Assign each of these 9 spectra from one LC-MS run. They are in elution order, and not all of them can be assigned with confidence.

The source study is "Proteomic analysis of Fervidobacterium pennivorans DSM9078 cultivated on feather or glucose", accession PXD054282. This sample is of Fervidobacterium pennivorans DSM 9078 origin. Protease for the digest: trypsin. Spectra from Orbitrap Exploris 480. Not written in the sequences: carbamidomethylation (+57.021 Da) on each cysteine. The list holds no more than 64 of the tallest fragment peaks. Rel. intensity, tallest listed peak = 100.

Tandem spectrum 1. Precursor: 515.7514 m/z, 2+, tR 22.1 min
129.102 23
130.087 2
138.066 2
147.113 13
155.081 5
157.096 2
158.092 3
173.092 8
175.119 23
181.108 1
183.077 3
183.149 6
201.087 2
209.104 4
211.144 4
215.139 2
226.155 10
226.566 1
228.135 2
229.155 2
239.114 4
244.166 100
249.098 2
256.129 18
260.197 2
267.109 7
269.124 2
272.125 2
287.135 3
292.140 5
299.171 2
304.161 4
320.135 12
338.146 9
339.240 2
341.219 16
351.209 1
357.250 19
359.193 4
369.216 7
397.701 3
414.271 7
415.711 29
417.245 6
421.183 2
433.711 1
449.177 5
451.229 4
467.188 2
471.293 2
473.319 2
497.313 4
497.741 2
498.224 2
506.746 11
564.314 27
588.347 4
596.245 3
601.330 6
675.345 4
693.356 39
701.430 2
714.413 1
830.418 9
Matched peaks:
158.092	y1-NH3
173.092	a2
175.119	y1
183.077	b2-H2O
201.087	b2
287.135	y2-NH3
304.161	y2
320.135	b3-H2O
338.146	b3
415.711	y6²⁺
417.245	y3
449.177	b4-H2O
451.229	y7²⁺
467.188	b4
506.746	precursor-H2O²⁺
564.314	y4
596.245	b5-H2O
675.345	y5-H2O
693.356	y5
830.418	y6
Best hit: EAHEFIER (99%)
Matched intensity: 40%; Observed mass: 1029.488 Da

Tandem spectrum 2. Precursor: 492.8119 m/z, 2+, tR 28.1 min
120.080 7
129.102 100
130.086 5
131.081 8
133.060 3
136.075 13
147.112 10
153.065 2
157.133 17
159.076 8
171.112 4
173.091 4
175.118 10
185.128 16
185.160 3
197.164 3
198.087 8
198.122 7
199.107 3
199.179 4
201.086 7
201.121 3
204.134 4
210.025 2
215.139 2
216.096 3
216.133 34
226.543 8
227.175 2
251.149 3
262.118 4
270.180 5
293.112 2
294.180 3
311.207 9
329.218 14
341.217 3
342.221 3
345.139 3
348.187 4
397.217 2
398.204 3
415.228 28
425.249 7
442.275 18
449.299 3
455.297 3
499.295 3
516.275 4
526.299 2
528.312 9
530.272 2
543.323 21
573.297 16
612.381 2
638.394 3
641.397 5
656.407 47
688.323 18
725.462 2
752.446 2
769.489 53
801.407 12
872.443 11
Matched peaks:
175.118	y1
198.122	b2-H2O
199.107	b2-NH3
216.133	b2
311.207	b3-H2O
329.218	b3
425.249	y4-NH3
442.275	y4
449.299	y8²⁺
526.299	y5-NH3
543.323	y5
638.394	y6-H2O
656.407	y6
769.489	y7
Best hit: SKILTPGLR (99%)
Matched intensity: 37%; Observed mass: 983.609 Da

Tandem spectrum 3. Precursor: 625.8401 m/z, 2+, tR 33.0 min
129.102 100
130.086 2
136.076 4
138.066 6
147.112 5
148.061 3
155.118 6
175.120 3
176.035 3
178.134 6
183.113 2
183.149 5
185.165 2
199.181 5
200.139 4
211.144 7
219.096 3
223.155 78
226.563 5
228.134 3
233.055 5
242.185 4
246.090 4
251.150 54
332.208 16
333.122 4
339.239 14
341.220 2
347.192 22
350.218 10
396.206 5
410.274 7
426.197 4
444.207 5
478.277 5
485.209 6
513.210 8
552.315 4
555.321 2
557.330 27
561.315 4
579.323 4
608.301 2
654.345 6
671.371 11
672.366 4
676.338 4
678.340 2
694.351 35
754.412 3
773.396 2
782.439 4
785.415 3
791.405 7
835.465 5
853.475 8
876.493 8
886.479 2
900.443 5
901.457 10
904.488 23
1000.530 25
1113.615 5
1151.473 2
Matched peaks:
148.061	y1
183.149	internal PL-CO
200.139	internal KA
211.144	internal PL
219.096	y2
223.155	a2
228.134	internal VGA
242.185	internal LK
251.150	b2
332.208	b3-H2O
339.239	internal PLK
341.220	internal IVGA
347.192	y3
350.218	b3
396.206	b8²⁺
410.274	internal PLKA
478.277	b5
552.315	b11²⁺
557.330	y5
561.315	b6-H2O
579.323	b6
654.345	y6-H2O
676.338	b7-H2O
694.351	b7
773.396	y7
791.405	b8
876.493	a9
886.479	b9-H2O
901.457	y9
904.488	b9
1000.530	y10
1113.615	y11
Best hit: HIVGATDPLKAE (99%)
Matched intensity: 63%; Observed mass: 1249.666 Da

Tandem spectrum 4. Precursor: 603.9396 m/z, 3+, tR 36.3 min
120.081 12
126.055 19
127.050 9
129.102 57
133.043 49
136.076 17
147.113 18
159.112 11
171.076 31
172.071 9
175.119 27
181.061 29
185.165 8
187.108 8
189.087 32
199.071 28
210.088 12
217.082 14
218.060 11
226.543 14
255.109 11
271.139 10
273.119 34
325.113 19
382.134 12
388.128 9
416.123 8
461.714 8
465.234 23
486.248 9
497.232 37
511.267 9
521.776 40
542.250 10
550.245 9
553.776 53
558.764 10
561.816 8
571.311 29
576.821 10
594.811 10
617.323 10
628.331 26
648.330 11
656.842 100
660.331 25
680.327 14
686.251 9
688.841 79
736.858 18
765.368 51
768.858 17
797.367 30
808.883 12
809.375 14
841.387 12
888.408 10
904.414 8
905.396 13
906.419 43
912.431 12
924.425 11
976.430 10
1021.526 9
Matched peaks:
133.043	imm. C(cam)
175.119	y1
189.087	a2
199.071	b2-H2O
217.082	b2
271.139	internal GNV
416.123	b4-H2O
461.714	y7²⁺
465.234	y8-CH4SO²⁺
486.248	y4-CH4SO
497.232	y8²⁺
521.776	y9-CH4SO²⁺
550.245	y4
553.776	y9²⁺
628.331	y11-CH4SO²⁺
656.842	y12-CH4SO²⁺
660.331	y11²⁺
680.327	y12-NH3²⁺
686.251	b7-H2O
688.841	y12²⁺
736.858	y13-CH4SO²⁺
765.368	y14-CH4SO²⁺
768.858	y13²⁺
797.367	y14²⁺
904.414	y7-H2O
905.396	y7-NH3
976.430	y8-NH3
Best hit: ESGCGNVIASERPMM(+15.99)R (50%) / ESGCGNVIASERPM(+15.99)MR (45%)
The peaks do not settle the modification site.
Observed mass: 1808.797 Da

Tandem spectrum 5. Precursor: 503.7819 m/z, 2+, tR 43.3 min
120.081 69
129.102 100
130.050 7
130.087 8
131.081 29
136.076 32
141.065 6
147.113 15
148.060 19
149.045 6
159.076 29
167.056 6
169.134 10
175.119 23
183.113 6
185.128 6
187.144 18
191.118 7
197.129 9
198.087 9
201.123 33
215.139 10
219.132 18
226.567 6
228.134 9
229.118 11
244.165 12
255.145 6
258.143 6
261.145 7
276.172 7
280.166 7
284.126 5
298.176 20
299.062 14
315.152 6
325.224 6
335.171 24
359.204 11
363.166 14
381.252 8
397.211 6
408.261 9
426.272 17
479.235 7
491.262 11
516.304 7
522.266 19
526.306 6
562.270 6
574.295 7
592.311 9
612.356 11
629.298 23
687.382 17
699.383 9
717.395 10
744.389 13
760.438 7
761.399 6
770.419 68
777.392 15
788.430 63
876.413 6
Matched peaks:
120.081	imm. F
131.081	a2
141.065	b2-H2O
159.076	b2
198.087	b3-H2O
201.123	y2-H2O
219.132	y2
280.166	internal PVT-H2O
298.176	internal PVT
325.224	internal KPV
335.171	a4
363.166	b4
426.272	internal KPVT
491.262	b5
516.304	y5
687.382	b7
760.438	a8
770.419	b8-H2O
788.430	b8
Best hit: ASGFKPVTIS (98%)
Matched intensity: 45%; Observed mass: 1005.549 Da

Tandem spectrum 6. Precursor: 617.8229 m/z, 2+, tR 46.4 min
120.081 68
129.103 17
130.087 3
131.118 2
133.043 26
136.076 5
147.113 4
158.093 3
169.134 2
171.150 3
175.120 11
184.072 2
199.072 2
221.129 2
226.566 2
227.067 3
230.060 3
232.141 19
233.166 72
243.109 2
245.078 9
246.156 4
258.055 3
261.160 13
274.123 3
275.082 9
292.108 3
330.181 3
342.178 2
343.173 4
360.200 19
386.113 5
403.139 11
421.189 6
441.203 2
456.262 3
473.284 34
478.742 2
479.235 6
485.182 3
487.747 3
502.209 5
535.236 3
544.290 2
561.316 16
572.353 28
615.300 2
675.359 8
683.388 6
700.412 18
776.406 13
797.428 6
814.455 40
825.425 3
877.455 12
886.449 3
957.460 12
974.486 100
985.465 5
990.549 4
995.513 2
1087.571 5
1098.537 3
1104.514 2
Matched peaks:
120.081	imm. F
133.043	imm. C(cam)
158.093	y1-NH3
175.120	y1
232.141	y2
233.166	a2
243.109	internal NQ
261.160	b2
274.123	internal IC
275.082	internal CN
342.178	internal NQV
343.173	y3-NH3
360.200	y3
403.139	internal CNQ
421.189	b3
456.262	y4-NH3
473.284	y4
479.235	y8-NH3²⁺
487.747	y8²⁺
502.209	internal CNQV
535.236	b4
544.290	y9²⁺
572.353	y5
683.388	y6-NH3
700.412	y6
797.428	y7-NH3
814.455	y7
957.460	y8-NH3
974.486	y8
1087.571	y9
Best hit: FICNQVLQGR (99%)
Matched intensity: 77%; Observed mass: 1233.631 Da

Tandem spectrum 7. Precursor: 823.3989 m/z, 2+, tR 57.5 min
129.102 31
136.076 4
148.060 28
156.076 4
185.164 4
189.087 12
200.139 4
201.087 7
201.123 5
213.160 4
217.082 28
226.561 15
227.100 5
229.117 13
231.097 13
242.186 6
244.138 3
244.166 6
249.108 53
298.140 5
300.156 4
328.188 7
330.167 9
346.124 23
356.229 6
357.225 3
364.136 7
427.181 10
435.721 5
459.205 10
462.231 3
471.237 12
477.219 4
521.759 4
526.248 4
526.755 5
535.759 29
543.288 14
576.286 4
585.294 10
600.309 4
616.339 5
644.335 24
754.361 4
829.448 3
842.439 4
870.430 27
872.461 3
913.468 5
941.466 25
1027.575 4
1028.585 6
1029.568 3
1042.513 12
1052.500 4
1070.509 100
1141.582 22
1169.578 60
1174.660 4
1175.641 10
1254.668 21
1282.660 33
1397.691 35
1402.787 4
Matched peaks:
148.060	y1
185.164	internal VL-CO
189.087	internal DT-CO
201.087	internal EA
201.123	internal EV-CO
213.160	internal VL
217.082	internal DT
227.100	internal PE
229.117	internal EV
231.097	y2-H2O
244.138	b2
249.108	y2
298.140	internal PEA
300.156	internal LGE
328.188	internal VLD
330.167	internal LDT
346.124	y3-H2O
357.225	b3
364.136	y3
427.181	internal PEAE
435.721	b8²⁺
459.205	y4-H2O
462.231	b9-H2O²⁺
471.237	b9²⁺
477.219	y4
526.248	internal PEAEV
526.755	b10-H2O²⁺
535.759	b10²⁺
543.288	b5
576.286	y5
585.294	b11²⁺
616.339	a6
644.335	b6
842.439	a8
870.430	b8
913.468	a9
941.466	b9
1042.513	a10
1052.500	b10-H2O
1070.509	b10
1141.582	a11
1169.578	b11
1254.668	a12
1282.660	b12
1397.691	b13
Best hit: SRLGETPEAEVLDTE (99%)
Matched intensity: 85%; Observed mass: 1644.783 Da

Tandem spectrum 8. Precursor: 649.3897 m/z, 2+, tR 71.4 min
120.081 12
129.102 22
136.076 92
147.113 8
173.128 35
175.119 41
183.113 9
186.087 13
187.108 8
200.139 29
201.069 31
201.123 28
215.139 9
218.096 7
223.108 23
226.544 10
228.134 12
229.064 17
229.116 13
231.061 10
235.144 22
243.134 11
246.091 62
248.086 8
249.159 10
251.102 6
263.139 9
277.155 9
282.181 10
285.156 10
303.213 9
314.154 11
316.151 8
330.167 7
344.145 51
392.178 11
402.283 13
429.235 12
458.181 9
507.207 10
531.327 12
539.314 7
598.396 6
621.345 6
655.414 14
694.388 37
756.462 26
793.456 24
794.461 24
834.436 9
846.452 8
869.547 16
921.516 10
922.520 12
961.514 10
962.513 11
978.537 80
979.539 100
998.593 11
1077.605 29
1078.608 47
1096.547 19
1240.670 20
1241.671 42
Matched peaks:
129.102	y1-H2O
147.113	y1
187.108	b2
200.139	y2-H2O
201.123	y2-NH3
282.181	b3-H2O
429.235	b4
598.396	y6
655.414	y7
756.462	y8
869.547	y9
998.593	y10
Best hit: VSLEITGPGIIAK (90%)
Matched intensity: 15%; Observed mass: 1296.765 Da

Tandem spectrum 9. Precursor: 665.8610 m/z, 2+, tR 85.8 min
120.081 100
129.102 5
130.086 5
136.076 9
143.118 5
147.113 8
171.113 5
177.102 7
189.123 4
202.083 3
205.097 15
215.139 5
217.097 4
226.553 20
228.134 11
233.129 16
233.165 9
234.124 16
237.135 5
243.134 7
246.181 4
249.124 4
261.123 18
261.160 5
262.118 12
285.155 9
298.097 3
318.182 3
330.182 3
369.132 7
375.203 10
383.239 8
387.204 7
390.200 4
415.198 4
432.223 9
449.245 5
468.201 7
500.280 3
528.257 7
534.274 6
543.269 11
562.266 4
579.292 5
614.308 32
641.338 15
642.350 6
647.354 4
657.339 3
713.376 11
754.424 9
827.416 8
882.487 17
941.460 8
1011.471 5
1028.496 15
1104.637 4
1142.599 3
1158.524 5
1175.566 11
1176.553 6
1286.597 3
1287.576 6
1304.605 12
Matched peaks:
136.076	imm. Y
171.113	y2-H2O
189.123	y2
528.257	b5
641.338	b6
754.424	b7
882.487	b8
1142.599	b10
Best hit: HGGLYILQPYIG (80%) / another sequence or form (20%)
Observed mass: 1329.707 Da